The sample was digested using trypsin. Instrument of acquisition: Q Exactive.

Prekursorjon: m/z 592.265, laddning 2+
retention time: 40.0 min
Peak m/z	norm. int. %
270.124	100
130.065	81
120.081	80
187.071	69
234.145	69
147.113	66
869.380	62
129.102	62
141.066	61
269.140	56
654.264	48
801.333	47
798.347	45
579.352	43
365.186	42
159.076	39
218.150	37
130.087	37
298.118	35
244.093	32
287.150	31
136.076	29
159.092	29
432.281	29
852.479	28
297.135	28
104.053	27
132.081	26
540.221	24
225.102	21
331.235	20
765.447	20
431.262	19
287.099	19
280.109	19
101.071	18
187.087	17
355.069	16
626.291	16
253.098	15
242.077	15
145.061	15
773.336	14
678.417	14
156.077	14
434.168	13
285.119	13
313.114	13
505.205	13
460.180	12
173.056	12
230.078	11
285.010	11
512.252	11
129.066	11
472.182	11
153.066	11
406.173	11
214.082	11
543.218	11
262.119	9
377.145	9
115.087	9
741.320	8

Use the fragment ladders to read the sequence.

Given a precursor m/z of 592.265 and a charge of 2+, the neutral mass equals 1182.515 Da.

y series, reading in from the C-terminus, initial value water plus a proton (19.018):
y1 147.113: +128.095 = K
y2 234.145: +87.032 = S
y3 365.186: +131.041 = M
y4 512.252: +147.066 = F
y5 626.291: +114.039 = N
y6 741.320: +115.029 = D
y7 798.347: +57.027 = G
y8 869.380: +71.033 = A
Last y ion to whole peptide (MH+): 314.14 = a gap that could be Q + W

That gives (314.14 Da)AGDNFMSK; these steps do not settle the rest.

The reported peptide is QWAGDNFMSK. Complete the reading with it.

314.14 = QW (calculated 314.138)
Its calculated mass is 1182.513 Da, and the precursor gives 1182.515.

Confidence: 99%
Fragment assignments:
mz,ion
147.113,y1
234.145,y2
365.186,y3
512.252,y4
626.291,y5
741.320,y6
798.347,y7
869.380,y8
129.102,y1-H2O
130.087,y1-NH3
297.135,b2-H2O
298.118,b2-NH3
540.221,b5-H2O
654.264,b6-H2O
801.333,b7-H2O
101.071,a1
287.150,a2
287.099,int GDN
377.145,int DNF
434.168,int GDNF
104.053,Imm-M
120.081,Imm-F
159.092,Imm-W
Probable co-eluting peptide: ADGSSSVFTLAK (2+), giving b2 187.071, y2 218.150, b3 244.093, y3 331.235, y4 432.281, y5 579.352, y6 678.417, y7 765.447, y8 852.479